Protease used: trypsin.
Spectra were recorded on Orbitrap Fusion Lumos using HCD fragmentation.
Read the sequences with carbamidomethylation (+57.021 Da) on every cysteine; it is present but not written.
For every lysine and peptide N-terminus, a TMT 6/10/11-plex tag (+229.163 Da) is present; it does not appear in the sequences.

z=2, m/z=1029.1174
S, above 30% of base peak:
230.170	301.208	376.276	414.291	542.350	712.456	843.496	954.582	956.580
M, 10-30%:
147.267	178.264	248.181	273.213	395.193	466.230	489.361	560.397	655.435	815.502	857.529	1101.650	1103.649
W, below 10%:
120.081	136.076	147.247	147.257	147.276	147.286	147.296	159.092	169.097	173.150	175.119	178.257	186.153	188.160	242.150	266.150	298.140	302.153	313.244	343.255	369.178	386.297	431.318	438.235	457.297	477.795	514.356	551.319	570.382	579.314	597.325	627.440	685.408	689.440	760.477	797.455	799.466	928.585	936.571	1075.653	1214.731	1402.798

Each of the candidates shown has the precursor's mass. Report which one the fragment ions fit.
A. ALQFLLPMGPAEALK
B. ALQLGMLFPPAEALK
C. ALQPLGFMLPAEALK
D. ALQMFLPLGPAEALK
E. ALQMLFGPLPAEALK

B - ALQLGMLFPPAEALK.

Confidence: high, 99%
Peak labels: 120.081 = F immonium | 169.097 = int PA | 230.170 = tag ion | 242.150 = int LQ | 266.150 = int PPA | 273.213 = a1 | 298.140 = int PAE | 301.208 = b1 | 302.153 = int LGM | 369.178 = int PAEA | 376.276 = y1 | 386.297 = a2 | 395.193 = int PPAE | 414.291 = b2 | 466.230 = int PPAEA | 477.795 = y7²⁺ | 489.361 = y2 | 514.356 = a3 | 542.350 = b3 | 560.397 = y3 | 579.314 = int PPAEAL | 627.440 = a4 | 655.435 = b4 | 689.440 = y4 | 712.456 = b5 | 760.477 = y5 | 815.502 = a6 | 843.496 = b6 | 857.529 = y6 | 928.585 = a7 | 936.571 = y7-H2O | 954.582 = y7 | 956.580 = b7 | 1075.653 = a8 | 1101.650 = y8 | 1103.649 = b8 | 1214.731 = y9 | 1402.798 = y11